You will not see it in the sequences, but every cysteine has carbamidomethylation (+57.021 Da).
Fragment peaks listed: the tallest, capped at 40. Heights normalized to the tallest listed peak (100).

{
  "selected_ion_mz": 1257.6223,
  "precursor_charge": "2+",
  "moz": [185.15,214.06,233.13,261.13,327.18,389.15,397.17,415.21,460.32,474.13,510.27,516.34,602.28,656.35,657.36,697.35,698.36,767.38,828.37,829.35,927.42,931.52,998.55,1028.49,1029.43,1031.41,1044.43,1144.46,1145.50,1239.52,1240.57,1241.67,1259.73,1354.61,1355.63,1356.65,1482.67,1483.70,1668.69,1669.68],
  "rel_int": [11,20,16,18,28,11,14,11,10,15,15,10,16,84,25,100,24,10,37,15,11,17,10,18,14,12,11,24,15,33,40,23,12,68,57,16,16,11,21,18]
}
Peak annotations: none made
Peptide call: no confident match
Neutral mass: 2513.230 Da

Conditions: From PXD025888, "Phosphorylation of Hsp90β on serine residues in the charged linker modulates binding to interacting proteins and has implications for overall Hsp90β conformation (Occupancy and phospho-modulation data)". Sampled organism(s): Homo sapiens. Instrument used: Orbitrap Fusion. Fragment masses are of low resolution, good to about 0.5 m/z.